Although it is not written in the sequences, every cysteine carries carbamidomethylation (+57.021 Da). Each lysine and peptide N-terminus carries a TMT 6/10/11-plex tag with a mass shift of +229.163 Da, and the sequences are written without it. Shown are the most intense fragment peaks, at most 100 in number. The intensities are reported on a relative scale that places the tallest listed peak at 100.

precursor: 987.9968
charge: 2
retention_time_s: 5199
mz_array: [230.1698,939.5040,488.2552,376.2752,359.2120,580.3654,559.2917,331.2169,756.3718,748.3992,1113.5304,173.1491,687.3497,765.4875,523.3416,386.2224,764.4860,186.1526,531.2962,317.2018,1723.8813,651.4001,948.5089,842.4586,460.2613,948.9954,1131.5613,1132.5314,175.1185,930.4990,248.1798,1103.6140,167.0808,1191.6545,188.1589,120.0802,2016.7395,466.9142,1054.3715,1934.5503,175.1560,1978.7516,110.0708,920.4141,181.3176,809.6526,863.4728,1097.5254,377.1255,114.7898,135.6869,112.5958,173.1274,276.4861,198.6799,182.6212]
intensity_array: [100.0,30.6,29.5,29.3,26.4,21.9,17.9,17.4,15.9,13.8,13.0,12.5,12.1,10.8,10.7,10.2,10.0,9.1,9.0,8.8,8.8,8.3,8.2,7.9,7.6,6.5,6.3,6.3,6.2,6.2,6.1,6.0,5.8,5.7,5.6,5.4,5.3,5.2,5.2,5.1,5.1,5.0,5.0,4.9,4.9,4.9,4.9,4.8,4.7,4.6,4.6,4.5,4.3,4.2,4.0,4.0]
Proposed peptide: EEAQS[Phospho]LEDLAGFK 99%
Modifications: phosphorylation on S5
Formula: C78[13C]8H138N17[15N]2O31P
Theoretical neutral mass: 1973.9753 Da
Precursor mass error: +1.9 ppm
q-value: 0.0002
Protein: Proliferation marker protein Ki-67 (MKI67, P46013)
Protein's organism: Homo sapiens
Residues whose order the peaks leave open: S5-D8
Annotated peaks: 376.28 y(1), 523.34 y(2), 580.37 y(3), 651.40 y(4), 764.49 y(5), 359.21 b(1), 488.26 b(2), 559.29 b(3), 687.35 b(4), 756.37 b(5)-H3PO4, 1113.53 b(8)-H3PO4, 331.22 a(1), 460.26 a(2), 531.30 a(3), 120.08 imm(F), 230.17 cleaved tag

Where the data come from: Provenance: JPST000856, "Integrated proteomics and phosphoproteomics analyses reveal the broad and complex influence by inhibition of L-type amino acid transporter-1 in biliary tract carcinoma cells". The sample was taken from Homo sapiens. The sample: strain: HuCCT1; material: biliary tract cancer cells; extract: IMAC phosphopeptide enrichment. Protease: trypsin. Run on Q Exactive.